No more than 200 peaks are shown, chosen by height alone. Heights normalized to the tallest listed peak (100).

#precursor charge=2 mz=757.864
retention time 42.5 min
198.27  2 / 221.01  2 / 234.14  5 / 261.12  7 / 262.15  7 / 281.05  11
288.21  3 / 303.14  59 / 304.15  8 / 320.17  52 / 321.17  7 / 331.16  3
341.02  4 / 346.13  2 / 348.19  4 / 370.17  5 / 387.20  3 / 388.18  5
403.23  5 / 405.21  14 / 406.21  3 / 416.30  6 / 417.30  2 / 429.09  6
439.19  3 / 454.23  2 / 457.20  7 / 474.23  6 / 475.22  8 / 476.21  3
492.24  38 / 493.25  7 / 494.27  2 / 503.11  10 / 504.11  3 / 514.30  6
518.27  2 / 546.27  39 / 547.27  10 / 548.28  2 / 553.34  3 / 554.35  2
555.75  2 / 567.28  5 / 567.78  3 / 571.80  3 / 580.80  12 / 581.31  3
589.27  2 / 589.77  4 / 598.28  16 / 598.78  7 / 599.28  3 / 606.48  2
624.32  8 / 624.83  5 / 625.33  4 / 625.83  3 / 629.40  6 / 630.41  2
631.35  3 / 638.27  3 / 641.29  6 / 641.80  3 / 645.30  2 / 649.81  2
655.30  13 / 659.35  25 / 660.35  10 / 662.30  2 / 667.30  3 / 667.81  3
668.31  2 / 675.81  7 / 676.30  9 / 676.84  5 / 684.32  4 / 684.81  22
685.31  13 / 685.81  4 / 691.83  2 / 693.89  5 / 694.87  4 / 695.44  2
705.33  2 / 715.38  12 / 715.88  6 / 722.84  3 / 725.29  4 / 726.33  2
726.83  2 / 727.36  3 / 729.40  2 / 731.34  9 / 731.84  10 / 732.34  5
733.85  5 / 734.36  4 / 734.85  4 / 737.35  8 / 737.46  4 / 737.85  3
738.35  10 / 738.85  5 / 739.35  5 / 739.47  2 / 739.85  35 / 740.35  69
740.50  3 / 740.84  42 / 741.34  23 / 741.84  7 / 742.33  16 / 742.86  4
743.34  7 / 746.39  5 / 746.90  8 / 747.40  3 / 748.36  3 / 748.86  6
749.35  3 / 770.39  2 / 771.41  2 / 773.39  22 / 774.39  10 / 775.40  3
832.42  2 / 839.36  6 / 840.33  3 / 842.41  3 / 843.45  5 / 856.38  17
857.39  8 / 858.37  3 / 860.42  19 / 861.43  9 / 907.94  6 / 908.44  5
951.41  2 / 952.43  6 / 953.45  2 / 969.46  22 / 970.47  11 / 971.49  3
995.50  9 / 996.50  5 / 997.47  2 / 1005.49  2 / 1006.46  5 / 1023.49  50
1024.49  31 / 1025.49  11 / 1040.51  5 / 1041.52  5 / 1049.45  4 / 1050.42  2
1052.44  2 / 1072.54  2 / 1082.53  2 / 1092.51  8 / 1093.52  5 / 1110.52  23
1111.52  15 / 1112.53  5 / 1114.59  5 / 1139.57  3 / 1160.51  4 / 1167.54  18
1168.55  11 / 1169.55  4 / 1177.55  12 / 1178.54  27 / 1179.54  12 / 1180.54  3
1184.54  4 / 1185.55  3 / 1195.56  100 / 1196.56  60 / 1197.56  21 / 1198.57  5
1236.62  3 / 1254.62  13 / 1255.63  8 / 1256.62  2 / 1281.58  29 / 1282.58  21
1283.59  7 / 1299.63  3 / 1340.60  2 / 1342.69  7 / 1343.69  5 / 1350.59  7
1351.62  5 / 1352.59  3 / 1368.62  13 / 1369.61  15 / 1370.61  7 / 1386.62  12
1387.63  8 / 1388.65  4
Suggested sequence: YRPEINSYSGNSK 0.99
PTMs: none | Calculated mass: 1513.7161 Da | Matched intensity: 61% | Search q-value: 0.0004 | Measured neutral mass: 1513.713 Da | Stretches of unproven order: Y1-R2, P3-E4
What each peak is: y2 +SK at 234.14, y3 +N at 348.19, y4 +G at 405.21, y5 +S at 492.24, y6 +Y at 655.30, y8 +NS at 856.38, y9 +I at 969.46, y11 +PE at 1195.56, y11(2+) at 598.28, b2 +YR at 320.17, b4 +PE at 546.27, b5 +I at 659.35, b6 +N at 773.39, b6(2+) at 387.20, b7 +S at 860.42, b8 +Y at 1023.49, b9 +S at 1110.52, b10 +G at 1167.54, b11 +N at 1281.58, b11(2+) at 641.29, b12 +S at 1368.62, b12(2+) at 684.81, y3-NH3 at 331.16, y4-NH3 at 388.18, y5-H2O at 474.23, y5-NH3 at 475.22, y8-NH3 at 839.36, y11-H2O at 1177.55, y11-NH3 at 1178.54, y11-H2O(2+) at 589.27, y11-NH3(2+) at 589.77, b2-NH3 at 303.14, b7-H2O at 842.41, b8-NH3 at 1006.46, b9-H2O at 1092.51, b12-H2O(2+) at 675.81, b12-NH3(2+) at 676.30, a4 at 518.27, a8 at 995.50, a9 at 1082.53, parent-H2O(2+) at 748.86, internal PEIN at 454.23, b2-NH3 M+1 at 304.15, b2 M+1 at 321.17, y4 M+1 at 406.21, y5 M+1 at 493.25, b4 M+1 at 547.27, b4 M+2 at 548.28, y11(2+) M+1 at 598.78, y11(2+) M+2 at 599.28, b11(2+) M+1 at 641.80, b5 M+1 at 660.35, b12(2+) M+1 at 685.31, b12(2+) M+2 at 685.81, parent-H2O(2+) M+1 at 749.35, b6 M+1 at 774.39, b6 M+2 at 775.40, y8 M+1 at 857.39, b7 M+1 at 861.43, y9 M+1 at 970.47, a8 M+1 at 996.50, b8 M+1 at 1024.49, b8 M+2 at 1025.49, b9-H2O M+1 at 1093.52, b9 M+1 at 1111.52, b9 M+2 at 1112.53, b10 M+1 at 1168.55, b10 M+2 at 1169.55, y11-NH3 M+1 at 1179.54, y11-NH3 M+2 at 1180.54, y11 M+1 at 1196.56, y11 M+2 at 1197.56, y11 M+3 at 1198.57, b11 M+1 at 1282.58, b11 M+2 at 1283.59, b12 M+1 at 1369.61, b12 M+2 at 1370.61

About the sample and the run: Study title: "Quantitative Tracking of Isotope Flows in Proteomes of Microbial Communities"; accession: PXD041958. The study develops a proteomic stable isotope probing method that identifies and quantifies 15N incorporation into thousands of proteins from microbial community samples. It was validated with acid mine drainage biofilm standards of known 15N enrichment and then used to follow 15N flow from established into regrowing biofilms over time. These runs are repeat injections of one dynamic SIP sample at the first time point. Sample conditions: organism: acid mine drainage microbial community; material: biofilm; time: time point 0; setting: laboratory bioreactor, 40 °C, aerobic. Proteins were subjected to digestion with trypsin. Tandem mass spectra were obtained on LTQ Orbitrap Velos by means of CID fragmentation.